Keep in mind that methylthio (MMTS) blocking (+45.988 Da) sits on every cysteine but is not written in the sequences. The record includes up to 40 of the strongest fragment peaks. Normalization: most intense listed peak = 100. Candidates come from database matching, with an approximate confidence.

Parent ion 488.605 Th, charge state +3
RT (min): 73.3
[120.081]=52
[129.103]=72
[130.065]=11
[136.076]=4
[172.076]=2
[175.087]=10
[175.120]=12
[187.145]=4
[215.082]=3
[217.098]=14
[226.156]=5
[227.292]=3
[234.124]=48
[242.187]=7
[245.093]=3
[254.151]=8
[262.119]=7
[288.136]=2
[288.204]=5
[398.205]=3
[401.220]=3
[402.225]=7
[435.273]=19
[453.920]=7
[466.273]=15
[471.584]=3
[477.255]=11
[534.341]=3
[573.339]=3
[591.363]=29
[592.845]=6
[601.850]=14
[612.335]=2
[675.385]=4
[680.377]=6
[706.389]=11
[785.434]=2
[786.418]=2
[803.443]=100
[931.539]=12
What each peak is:
175.120 y1 +R
288.204 y2 +L
435.273 y3 +F
534.341 y4 +V
591.363 y5 +G
706.389 y6 +D
803.443 y7 +P
402.225 y7++
931.539 y8 +K
466.273 y8++
573.339 y10++ +TI
601.850 y11++ +G
675.385 y12++ +F
262.119 b2 +NF
785.434 y7-H2O
786.418 y7-NH3
592.845 y11-H2O++
245.093 b2-NH3
234.124 a2
226.156 int KP
242.187 int IK
398.205 int KPDG
120.081 F immonium
Call: NFGTIKPDGVFLR
P(correct): 0.99
Modifications: none | Calculated mass: 1462.7932 Da | Intensity explained: 69% | Cleavages seen: 11 of 12 | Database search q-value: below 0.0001 | Precursor neutral mass: 1462.793 Da | Order not shown by the fragments: T4-I5

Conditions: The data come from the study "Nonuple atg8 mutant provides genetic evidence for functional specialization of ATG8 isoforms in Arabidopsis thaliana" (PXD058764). Taxon: Arabidopsis thaliana. Sample conditions: strain: Col-0; material: seedlings, 7-day-old; extract: streptavidin pull-down of biotinylated proteins, on-bead trypsin digest. Peptides were generated by digestion with trypsin. Mass spectrometer Orbitrap Exploris 480, fragmentation HCD.